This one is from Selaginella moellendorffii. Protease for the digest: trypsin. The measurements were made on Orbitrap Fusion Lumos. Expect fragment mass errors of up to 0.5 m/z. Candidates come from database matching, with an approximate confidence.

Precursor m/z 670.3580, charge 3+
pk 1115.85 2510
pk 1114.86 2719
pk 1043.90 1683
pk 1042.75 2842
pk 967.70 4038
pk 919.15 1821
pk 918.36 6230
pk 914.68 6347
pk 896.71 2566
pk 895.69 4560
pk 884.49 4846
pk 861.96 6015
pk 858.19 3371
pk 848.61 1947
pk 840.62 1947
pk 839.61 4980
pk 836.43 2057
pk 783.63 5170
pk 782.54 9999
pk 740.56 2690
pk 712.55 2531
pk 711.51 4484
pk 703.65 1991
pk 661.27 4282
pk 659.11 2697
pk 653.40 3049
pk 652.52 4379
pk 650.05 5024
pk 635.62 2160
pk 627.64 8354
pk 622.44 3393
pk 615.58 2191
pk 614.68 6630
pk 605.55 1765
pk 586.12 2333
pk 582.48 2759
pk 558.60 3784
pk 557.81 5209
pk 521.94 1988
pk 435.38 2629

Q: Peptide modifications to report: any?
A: Reportable modification: yes; oxidation on M14.

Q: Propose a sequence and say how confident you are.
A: NQAELIAVQFIAEM(+15.99)FLR [0.99]

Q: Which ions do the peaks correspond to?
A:
782.54  y6
614.68  b11++
918.36  b16++
557.81  b10++
783.63  y6 iso1
650.05  b12++
839.61  b8
895.69  y7
711.51  y5
652.52  b6-NH3
967.70  b9
1042.75  y8
582.48  y4
1114.86  b10
740.56  b7
435.38  y3
896.71  y7 iso1
586.12  y9++
635.62  y10++
521.94  y8++
840.62  b8 iso1
848.61  y14++
605.55  b11-H2O++
1043.90  y8 iso1

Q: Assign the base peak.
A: That peak, m/z 782.54, is y6: the last 6 residues (AEMFLR), charge 1+.

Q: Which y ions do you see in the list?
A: y3, y4, y5, y6, y7, y8, y9, y10 and y14.